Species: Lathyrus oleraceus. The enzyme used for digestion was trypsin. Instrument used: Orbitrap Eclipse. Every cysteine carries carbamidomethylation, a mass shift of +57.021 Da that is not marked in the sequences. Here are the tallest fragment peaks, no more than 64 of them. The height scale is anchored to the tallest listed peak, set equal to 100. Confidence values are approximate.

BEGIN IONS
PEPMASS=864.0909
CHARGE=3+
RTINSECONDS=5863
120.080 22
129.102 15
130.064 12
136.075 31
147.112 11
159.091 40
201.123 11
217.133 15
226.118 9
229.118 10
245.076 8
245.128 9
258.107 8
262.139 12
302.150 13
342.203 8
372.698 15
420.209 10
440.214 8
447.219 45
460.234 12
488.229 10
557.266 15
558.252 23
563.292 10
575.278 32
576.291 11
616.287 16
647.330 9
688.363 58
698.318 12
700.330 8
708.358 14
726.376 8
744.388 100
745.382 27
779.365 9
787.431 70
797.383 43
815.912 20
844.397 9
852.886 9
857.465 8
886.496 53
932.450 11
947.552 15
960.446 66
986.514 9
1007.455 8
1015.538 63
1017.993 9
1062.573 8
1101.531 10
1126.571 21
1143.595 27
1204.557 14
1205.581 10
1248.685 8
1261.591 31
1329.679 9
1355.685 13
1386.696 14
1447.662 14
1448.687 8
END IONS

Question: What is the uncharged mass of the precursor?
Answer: Using (m/z − 1.00728) × 3, the mass is 2589.251 Da.

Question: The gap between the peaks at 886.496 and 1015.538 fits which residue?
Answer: The separation is 129.042, consistent with glutamate (E) at residue mass 129.043.

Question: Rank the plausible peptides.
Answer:
* KDGYSFVYPFGWQEVVIQGQDK - secure, 99%

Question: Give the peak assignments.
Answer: y7 (787.43), b8 (960.45), y9 (1015.54), y6 (688.36), y8 (886.50), y4 (447.22), b7 (797.38), immonium W (159.09), y5 (575.28), immonium Y (136.08), b11 (1261.59), y10 (1143.60), y5-NH3 (558.25), immonium F (120.08), y10-NH3 (1126.57), y14++ (815.91), internal PFGWQ (616.29), internal PF-CO (217.13), y5-H2O (557.27), y1-H2O (129.10), b12 (1447.66), b10 (1204.56), y12 (1386.70), internal PFG (302.15), b6 (698.32), y2 (262.14), y1 (147.11), internal EV-CO (201.12), a8 (932.45), internal EV (229.12), internal PFGW (488.23), y10-H2O++ (563.29), b2-H2O (226.12), internal PF (245.13), b7-H2O (779.37), b14++ (852.89), y11 (1329.68), internal QE (258.11)

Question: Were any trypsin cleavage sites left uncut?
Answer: 1 in total, after K1.

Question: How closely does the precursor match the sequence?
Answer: The deviation from the calculated m/z of 864.0919 is -1.2 ppm.

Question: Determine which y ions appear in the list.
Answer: y1, y2, y4, y5, y6, y7, y8, y9, y10, y11, y12 and y14.

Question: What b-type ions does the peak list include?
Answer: b6, b7, b8, b10, b11, b12 and b14.